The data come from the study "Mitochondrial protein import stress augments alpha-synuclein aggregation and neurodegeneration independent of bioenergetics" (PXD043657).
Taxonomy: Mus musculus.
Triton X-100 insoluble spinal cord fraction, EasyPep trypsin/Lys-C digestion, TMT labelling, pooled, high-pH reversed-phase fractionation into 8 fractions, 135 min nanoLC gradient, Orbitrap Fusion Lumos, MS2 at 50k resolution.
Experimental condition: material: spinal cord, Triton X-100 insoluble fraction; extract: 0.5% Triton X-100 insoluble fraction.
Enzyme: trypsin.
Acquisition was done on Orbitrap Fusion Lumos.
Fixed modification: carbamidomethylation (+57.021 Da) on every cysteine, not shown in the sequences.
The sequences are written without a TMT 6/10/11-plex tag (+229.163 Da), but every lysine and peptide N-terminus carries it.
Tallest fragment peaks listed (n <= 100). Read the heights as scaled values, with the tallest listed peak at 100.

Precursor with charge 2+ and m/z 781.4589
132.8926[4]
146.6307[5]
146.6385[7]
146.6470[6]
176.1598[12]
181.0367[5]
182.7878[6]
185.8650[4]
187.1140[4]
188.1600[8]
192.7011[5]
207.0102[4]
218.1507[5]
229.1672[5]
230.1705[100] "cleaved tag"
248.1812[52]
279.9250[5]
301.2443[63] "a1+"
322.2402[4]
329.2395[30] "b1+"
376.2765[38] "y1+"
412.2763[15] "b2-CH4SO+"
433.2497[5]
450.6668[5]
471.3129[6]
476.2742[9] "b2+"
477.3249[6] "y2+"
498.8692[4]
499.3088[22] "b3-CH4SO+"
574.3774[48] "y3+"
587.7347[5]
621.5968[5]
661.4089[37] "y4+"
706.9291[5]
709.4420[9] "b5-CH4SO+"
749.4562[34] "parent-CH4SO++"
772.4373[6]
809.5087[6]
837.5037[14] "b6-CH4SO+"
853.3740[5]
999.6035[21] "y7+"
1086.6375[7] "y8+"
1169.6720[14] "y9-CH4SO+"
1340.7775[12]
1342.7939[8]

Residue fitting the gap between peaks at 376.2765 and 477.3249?
Peak-to-peak difference 101.0484; matches threonine (T), residue mass 101.0477.

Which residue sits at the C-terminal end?
The residue is lysine (K).

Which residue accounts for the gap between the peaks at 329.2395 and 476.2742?
The observed gap, 147.0347, agrees with the residue mass of methionine (M) with oxidation, 147.0354.

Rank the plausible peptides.
VM(+15.99)SPLQSPTK, confident